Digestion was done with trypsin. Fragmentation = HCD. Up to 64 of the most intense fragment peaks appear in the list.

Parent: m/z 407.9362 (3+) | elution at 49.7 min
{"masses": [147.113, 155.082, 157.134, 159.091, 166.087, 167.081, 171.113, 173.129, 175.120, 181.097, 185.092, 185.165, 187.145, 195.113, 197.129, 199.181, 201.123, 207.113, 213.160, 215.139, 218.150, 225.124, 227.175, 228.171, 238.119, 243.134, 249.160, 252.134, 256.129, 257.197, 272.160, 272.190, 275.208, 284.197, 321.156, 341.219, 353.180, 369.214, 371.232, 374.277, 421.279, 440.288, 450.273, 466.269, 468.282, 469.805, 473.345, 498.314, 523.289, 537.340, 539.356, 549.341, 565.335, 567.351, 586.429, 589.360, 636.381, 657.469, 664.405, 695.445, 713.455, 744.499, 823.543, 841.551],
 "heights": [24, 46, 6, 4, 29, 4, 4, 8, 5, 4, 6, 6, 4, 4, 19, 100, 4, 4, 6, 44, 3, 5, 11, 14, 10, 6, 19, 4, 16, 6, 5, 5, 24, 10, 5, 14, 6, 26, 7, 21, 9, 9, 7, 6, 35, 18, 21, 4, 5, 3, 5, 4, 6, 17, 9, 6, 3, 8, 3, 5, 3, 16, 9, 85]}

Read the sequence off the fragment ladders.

The uncharged mass of the precursor at m/z 407.9362 (3+) is 1220.787 Da.

Here is the y series, read from the C-terminus and starting from water plus a proton (19.018):
y1 147.113: +128.095 = K
y2 275.208: +128.095 = K
y3 374.277: +99.069 = V
y4 473.345: +99.068 = V
y5 586.429: +113.084 = L/I
y6 657.469: +71.040 = A
y7 744.499: +87.030 = S
y8 841.551: +97.052 = P
Subtract the last y ion from the whole peptide (MH+): 380.24 = unidentified residues

b ions, from the N-terminus, starting at a proton (1.007):
b2 227.175: +226.168 = tentatively L/I + L/I
b3 284.197: +57.022 = G
b? 565.335: +281.138 = unidentified residues

Between the cleavages of b 284.197 and y 841.551, by the precursor mass: 97.05 = P

Together the steps give [226.168]GPPSALVVKK, with each open stretch written as its mass. Any L could be I.

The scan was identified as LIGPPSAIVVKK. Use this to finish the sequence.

Gap 226.168 -> LI (226.168)
The peptide's calculated mass is 1220.786 Da.

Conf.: 0.99
Peak labels: 147.113: y1, 275.208: y2, 374.277: y3, 473.345: y4, 586.429: y5, 657.469: y6, 744.499: y7, 841.551: y8, 421.279: y8^2+, 469.805: y9^2+, 498.314: y10^2+, 227.175: b2, 284.197: b3, 565.335: b6, 257.197: y2-H2O, 823.543: y8-H2O, 199.181: a2, 537.340: a6, 155.082: int GP, 167.081: int PS-H2O, 171.113: int IG, 185.092: int PS, 185.165: int IV-CO, 195.113: int PP, 213.160: int IV, 228.171: int VK, 238.119: int PSA-H2O, 252.134: int GPP, 256.129: int PSA, 272.160: int SAI, 353.180: int PPSA, 369.214: int PSAI, 371.232: int SAIV, 466.269: int PPSAI, 468.282: int PSAIV, 567.351: int PSAIVV